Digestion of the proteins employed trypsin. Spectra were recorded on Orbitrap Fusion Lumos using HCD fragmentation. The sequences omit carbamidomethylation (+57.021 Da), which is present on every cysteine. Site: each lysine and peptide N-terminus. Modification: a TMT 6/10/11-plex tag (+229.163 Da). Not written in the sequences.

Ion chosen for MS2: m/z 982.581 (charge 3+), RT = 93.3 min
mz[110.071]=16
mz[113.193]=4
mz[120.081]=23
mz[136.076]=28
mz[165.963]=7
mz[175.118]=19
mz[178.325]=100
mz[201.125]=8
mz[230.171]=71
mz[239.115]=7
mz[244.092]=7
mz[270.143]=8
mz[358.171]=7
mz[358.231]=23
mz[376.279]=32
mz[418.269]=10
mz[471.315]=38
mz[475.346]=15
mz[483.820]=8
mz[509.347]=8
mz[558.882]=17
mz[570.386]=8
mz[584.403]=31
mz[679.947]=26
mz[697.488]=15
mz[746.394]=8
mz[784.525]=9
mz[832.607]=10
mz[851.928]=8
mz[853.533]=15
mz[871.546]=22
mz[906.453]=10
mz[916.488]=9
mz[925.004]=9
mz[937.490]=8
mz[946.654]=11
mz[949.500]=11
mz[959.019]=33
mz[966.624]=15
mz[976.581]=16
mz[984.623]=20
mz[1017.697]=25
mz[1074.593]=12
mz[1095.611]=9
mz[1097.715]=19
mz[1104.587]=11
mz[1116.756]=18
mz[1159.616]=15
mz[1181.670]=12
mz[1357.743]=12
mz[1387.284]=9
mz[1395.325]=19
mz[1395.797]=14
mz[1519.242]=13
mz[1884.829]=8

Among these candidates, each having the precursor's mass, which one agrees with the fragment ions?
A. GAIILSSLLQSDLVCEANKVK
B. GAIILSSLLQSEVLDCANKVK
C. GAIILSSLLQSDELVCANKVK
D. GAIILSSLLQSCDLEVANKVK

The answer is D. How many b and y ions does each candidate match? 16 for A, 16 for B, 16 for C and 19 for D.

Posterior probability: 99%
Identified fragments: 201.125 is int. LS; 230.171 is cleaved tag; 358.231 is b2; 376.279 is y1; 471.315 is b3; 475.346 is y2; 509.347 is y5^2; 558.882 is y6^2; 584.403 is b4; 679.947 is y8^2; 697.488 is b5; 784.525 is b6; 832.607 is y3; 853.533 is b7-H2O; 871.546 is b7; 916.488 is y12-NH3^2; 925.004 is y12^2; 946.654 is y4; 966.624 is b8-H2O; 976.581 is p-H2O^3; 984.623 is b8; 1017.697 is y5; 1097.715 is b9; 1116.756 is y6; 1181.670 is y17^2